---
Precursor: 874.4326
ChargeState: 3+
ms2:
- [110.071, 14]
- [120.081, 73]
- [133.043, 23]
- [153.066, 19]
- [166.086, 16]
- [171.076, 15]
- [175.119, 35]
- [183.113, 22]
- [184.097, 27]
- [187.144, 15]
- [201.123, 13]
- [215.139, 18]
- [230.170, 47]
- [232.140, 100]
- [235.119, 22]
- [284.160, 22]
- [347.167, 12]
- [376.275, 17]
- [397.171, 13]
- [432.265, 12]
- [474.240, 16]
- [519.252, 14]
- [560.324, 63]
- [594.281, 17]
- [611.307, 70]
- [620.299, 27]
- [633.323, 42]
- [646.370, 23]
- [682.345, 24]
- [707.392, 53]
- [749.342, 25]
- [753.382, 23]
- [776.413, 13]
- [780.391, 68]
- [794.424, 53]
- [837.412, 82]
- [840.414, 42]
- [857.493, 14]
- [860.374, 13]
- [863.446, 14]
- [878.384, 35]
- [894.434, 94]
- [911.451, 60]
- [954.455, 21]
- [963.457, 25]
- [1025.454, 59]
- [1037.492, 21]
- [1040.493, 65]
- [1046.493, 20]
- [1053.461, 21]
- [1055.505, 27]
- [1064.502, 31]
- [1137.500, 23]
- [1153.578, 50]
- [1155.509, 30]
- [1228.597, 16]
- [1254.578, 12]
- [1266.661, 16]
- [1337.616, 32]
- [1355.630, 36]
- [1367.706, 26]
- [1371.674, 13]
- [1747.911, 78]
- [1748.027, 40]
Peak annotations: [(175.119, "y1 +R"), (611.307, "y5"), (682.345, "y6 +A"), (753.382, "y7 +A"), (840.414, "y8 +S"), (911.451, "y9 +A"), (1040.493, "y10 +E"), (1153.578, "y11 +L"), (1266.661, "y12 +L"), (1367.706, "y13 +T"), (633.323, "b5"), (780.391, "b6 +F"), (837.412, "b7 +G"), (894.434, "b8 +G"), (1155.509, "b10 +C[+57.0215]T"), (1254.578, "b11 +V"), (1355.630, "b12 +T"), (594.281, "y5-NH3"), (1137.500, "b10-H2O"), (1337.616, "b12-H2O"), (183.113, "internal TV-H2O"), (187.144, "internal TL-CO"), (201.123, "internal TV"), (215.139, "internal TL"), (235.119, "internal PH"), (110.071, "Imm-H"), (120.081, "Imm-F"), (133.043, "Imm-C(cam)"), (230.170, "tag ion")]
Leading candidate: [+229.1629]-MTGGGFGGC[+57.0215]TVTLLEASAAPHAMR
How sure: high, 99%
Alternative assignments: none found
Calculated monoisotopic mass: 2620.2763 Da
Error: -0.1 ppm
Matched intensity: 52%
Backbone bonds with an ion: 15 of 23
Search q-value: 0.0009
Source protein: Galactokinase (GALK1, P51570)
Position in protein: 343-366
Taxon: Homo sapiens
Order taken from the database: M1-G5, C9-T10, P20-M23

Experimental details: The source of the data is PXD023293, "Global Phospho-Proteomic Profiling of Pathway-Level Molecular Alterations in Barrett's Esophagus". Source organism: Homo sapiens. Sample details: material: esophageal biopsy; multiplexed: Barrett's esophagus, paired adjacent normal and non-Barrett's control biopsies. The protein sample was treated with trypsin for digestion. MS instrument: Q Exactive HF-X. Note that fragments of known charge are reported as if singly charged.